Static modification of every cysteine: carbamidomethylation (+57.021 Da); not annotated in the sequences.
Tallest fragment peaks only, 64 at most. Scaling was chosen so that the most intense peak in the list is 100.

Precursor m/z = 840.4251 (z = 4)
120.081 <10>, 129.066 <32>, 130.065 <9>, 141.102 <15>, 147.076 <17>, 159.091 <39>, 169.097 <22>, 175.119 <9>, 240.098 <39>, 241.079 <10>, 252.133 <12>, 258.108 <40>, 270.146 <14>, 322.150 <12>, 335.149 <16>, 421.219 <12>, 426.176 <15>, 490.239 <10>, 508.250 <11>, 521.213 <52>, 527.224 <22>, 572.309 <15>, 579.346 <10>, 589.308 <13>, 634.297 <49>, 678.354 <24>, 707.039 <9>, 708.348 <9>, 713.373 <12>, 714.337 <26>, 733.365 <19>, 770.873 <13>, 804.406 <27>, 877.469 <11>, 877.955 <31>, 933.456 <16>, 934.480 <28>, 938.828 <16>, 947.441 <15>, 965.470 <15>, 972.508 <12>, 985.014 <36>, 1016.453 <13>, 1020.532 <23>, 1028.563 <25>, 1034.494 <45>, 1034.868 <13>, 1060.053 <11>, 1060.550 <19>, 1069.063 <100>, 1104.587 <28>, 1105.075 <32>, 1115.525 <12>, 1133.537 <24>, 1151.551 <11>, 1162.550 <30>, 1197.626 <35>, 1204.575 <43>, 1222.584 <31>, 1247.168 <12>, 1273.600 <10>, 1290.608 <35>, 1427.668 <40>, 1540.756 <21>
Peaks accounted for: 141.102 [internal AP-28], 159.091 [imm. W], 169.097 [internal AP], 175.119 [y1], 240.098 [b2-18], 241.079 [b2-17], 252.133 [internal PAT-18], 258.108 [b2], 270.146 [internal PAT], 322.150 [internal PSH], 335.149 [y2], 421.219 [internal PSHV], 426.176 [b3-18], 508.250 [internal PSHVS], 521.213 [y4], 527.224 [b4-18], 634.297 [y5], 714.337 [y12(2+)], 733.365 [y6], 770.873 [y13(2+)], 804.406 [y7], 877.469 [y24(3+)], 877.955 [y15(2+)], 933.456 [y8], 934.480 [y16(2+)], 938.828 [y26(3+)], 947.441 [b8-18], 972.508 [y27(3+)], 985.014 [y17(2+)], 1020.532 [y18(2+)], 1034.494 [y9], 1060.053 [y19-18(2+)], 1060.550 [y19-17(2+)], 1069.063 [y19(2+)], 1104.587 [y20(2+)], 1133.537 [b10-18], 1151.551 [b10], 1162.550 [y10], 1197.626 [y22(2+)], 1204.575 [b11-18], 1222.584 [b11], 1247.168 [y23(2+)], 1273.600 [y11-17], 1290.608 [y11], 1427.668 [y12], 1540.756 [y13]
Ranking:
#1 EQWTPSHVSVAPATLTILHQQTEAVLGECR | 99%
Mods: only the fixed ones
Calculated monoisotopic mass: 3357.6776 Da
Intensity explained: 80%
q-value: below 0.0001
From protein: Amyloid beta precursor protein binding family B member 1 (APBB1, O00213)
Neutral mass: 3357.671 Da

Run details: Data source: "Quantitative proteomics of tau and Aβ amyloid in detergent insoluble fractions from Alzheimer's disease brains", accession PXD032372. Taxon: Homo sapiens. Conditions of this sample: material: frontal cortex; clinical group: Alzheimer's disease. Protein digestion was performed with trypsin. Instrument used: Orbitrap Eclipse. Fragmentation used: HCD.